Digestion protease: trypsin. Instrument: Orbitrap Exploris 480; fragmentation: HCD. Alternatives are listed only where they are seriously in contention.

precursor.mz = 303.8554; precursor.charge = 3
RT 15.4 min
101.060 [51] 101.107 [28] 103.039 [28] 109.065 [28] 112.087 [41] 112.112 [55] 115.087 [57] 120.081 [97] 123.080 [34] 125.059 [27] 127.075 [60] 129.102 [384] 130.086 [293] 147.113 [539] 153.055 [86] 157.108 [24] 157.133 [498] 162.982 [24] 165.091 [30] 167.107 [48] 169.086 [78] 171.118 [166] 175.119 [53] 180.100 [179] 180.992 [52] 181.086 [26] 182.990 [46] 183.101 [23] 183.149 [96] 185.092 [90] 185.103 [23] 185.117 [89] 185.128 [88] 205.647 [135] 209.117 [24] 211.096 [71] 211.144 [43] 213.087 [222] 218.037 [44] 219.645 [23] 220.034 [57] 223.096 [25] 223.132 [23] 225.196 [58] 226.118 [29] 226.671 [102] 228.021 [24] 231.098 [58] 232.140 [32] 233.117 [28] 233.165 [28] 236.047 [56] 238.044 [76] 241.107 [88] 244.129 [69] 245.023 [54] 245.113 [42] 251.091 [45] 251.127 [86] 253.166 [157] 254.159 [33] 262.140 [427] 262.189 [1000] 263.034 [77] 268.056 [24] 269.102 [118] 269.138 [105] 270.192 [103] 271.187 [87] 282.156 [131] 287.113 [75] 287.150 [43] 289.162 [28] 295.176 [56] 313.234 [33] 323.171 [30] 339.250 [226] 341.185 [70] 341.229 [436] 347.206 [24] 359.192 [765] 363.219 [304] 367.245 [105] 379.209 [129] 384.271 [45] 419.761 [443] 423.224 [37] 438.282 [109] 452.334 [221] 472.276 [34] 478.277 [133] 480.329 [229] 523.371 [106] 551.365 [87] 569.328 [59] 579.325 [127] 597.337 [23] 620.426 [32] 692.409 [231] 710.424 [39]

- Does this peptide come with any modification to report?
  Modifications to report: none.

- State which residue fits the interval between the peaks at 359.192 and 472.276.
  Delta = 113.084; match: leucine or isoleucine (L/I) (residue mass 113.084).

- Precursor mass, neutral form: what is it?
  908.544 Da; that is (m/z − 1.00728) times 3.

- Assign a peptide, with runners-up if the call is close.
  1. ALRPLPDK: confident, 99%

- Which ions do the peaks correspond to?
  {"y(1)+": 147.11, "y(2)+": 262.14, "y(3)+": 359.19, "y(3)++": 180.10, "y(4)+": 472.28, "y(5)+": 569.33, "y(6)++": 363.22, "y(7)++": 419.76, "b(2)+": 185.13, "b(3)+": 341.23, "b(3)++": 171.12, "b(4)+": 438.28, "b(4)++": 219.65, "b(5)+": 551.37, "y(1)-H2O+": 129.10, "y(1)-NH3+": 130.09, "y(2)-H2O+": 244.13, "y(2)-NH3+": 245.11, "y(3)-H2O+": 341.19, "a(2)+": 157.13, "a(3)+": 313.23, "a(5)+": 523.37, "int PL-CO": 183.15, "int PD-CO": 185.09, "int PL": 211.14, "int PD": 213.09, "int RP": 254.16, "int LR": 270.19, "int LRP": 367.25, "int PLPD": 423.22, "int LRPL": 480.33, "Imm-K": 101.11, "Imm-R-NH3": 112.09}